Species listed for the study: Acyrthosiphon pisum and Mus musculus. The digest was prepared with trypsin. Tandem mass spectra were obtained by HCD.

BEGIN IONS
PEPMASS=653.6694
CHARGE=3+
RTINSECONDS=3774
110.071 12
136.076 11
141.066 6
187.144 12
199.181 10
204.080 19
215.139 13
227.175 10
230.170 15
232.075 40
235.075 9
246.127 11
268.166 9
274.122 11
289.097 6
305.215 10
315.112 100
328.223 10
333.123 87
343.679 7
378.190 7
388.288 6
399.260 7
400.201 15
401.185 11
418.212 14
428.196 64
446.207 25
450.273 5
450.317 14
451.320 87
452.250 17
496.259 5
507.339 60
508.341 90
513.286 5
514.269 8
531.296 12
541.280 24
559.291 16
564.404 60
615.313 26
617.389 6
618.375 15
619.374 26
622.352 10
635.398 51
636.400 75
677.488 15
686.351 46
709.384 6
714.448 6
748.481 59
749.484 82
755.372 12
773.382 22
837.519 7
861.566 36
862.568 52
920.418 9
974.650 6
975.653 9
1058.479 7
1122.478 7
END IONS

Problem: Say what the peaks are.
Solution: y(1) +K[TMTpro] = 451.320 | y(2) +I = 564.404 | y(3) +L = 677.488 | y(4) +C[Carbamidomethyl] = 837.519 | b(1) +[TMTpro]-M[Oxidation] = 452.250 | b(2) +Y = 615.313 | b(3) +A = 686.351 | b(4) +S = 773.382 | b(5) +M[Oxidation] = 920.418 | b(7) +SD = 1122.478 | b(3)-CH4SO = 622.352 | b(4)-CH4SO = 709.384 | b(4)-H2O = 755.372 | b(7)-CH4SO = 1058.479 | immonium Y = 136.076 | cleaved tag = 305.215

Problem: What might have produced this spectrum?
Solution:
* [TMTpro]-M[Oxidation]YASM[Oxidation]SDC[Carbamidomethyl]LIK[TMTpro] (confidence 99%)